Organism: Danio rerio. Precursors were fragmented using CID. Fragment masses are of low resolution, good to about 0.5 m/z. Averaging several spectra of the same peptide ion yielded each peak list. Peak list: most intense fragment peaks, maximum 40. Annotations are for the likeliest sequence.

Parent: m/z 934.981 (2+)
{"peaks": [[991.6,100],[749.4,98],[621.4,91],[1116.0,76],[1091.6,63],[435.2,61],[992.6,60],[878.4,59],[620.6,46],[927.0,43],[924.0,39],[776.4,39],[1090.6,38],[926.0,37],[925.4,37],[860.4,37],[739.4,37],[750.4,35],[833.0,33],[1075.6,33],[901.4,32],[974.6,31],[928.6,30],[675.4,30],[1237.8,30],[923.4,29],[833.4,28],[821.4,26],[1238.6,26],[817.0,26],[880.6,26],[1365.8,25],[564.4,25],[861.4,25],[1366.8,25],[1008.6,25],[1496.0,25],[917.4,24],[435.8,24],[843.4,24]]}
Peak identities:
435.2 → y3
564.4 → y4
621.4 → y5
749.4 → y6
750.4 → y6 isotope
776.4 → y13^2+
833.0 → y14^2+
860.4 → b8-H2O or y7-H2O
878.4 → y7 or b8
926.0 → p-H2O^2+
991.6 → y8
992.6 → y8 isotope
1090.6 → y9
1237.8 → y10
1365.8 → y11
1366.8 → y11 isotope
Proposed peptide: GFLGEQFVLEKGEYPR
Conf.: very strong
Alternative assignments: n/a
Intensity explained: 50%